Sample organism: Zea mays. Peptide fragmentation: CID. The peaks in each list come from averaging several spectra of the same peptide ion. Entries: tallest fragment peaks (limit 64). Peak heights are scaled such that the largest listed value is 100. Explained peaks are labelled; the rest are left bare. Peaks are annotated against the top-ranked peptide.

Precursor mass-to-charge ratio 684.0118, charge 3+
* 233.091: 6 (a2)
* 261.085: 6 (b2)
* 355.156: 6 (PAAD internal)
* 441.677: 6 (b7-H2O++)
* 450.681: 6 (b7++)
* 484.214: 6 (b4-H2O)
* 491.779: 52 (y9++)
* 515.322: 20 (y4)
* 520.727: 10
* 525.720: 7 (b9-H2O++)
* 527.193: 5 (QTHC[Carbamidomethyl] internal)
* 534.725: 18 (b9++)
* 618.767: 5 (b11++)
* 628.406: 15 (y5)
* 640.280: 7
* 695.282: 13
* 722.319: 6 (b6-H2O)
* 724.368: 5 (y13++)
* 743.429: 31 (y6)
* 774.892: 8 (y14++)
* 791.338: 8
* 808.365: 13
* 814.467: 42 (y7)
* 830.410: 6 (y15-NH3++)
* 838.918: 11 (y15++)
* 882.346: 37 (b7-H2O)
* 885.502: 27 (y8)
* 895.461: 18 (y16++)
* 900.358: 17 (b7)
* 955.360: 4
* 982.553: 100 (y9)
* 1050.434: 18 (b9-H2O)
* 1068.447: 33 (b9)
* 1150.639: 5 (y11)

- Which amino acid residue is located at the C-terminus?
  R = arginine.

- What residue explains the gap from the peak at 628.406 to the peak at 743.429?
  The two peaks differ by 115.023; this matches aspartate (D), residue mass 115.027.

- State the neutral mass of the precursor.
  The m/z less the proton mass (1.00728), all multiplied by 3, is 2049.014 Da.

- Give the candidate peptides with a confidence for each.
  EMIQTHC[Carbamidomethyl]PAPAADIQVLR (prob. 99%)

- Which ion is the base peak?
  m/z: 982.553 | Ion: y9 | Description: the last 9 residues (PAADIQVLR), charge 1+

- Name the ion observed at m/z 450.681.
  For m/z 450.681, the assignment is b7++: the first 7 residues (EMIQTHC), charge 2+.